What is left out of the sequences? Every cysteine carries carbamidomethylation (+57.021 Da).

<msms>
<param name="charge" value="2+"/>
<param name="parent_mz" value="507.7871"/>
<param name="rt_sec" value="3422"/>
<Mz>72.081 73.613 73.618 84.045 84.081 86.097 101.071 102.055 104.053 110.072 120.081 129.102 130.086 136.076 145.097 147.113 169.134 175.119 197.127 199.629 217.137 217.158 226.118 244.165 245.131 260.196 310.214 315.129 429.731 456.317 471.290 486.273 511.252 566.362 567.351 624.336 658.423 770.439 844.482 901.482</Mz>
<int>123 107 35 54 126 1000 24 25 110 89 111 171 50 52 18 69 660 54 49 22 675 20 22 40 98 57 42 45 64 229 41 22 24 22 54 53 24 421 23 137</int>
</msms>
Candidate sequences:
1) IMGEQPVLK, probability 0.99
Modified residues: none | Elemental formula: C45H79N11O13S | Calculated mass: 1013.5580 Da | Precursor mass error: +1.7 ppm | Explained intensity: 84% | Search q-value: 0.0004 | Protein match: Opine dehydrogenase domain-containing protein (NEMVEDRAFT_v1g179381, A7RLH1) | Position in protein: 191-199 | Taxon: Nematostella vectensis | Precursor neutral mass: 1013.560 Da
Peak identities:
- immonium V, 72.081
- immonium E-H2O, 84.045
- immonium K-NH3, 84.081
- immonium L/I, 86.097
- immonium Q, 101.071
- immonium E, 102.055
- immonium M, 104.053
- y1-H2O, 129.102
- y1-NH3, 130.086
- y1, 147.113
- int. PV-CO, 169.134
- int. PV, 197.127
- a2, 217.137
- int. QP, 226.118
- b2, 245.131
- y2, 260.196
- int. PVL, 310.214
- int. GEQ, 315.129
- y4, 456.317
- y5-NH3, 567.351
- y7, 770.439
- y8, 901.482

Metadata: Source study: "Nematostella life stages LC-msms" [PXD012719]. Sample origin: Nematostella vectensis. The protease used was trypsin. Acquisition: HCD on Q Exactive.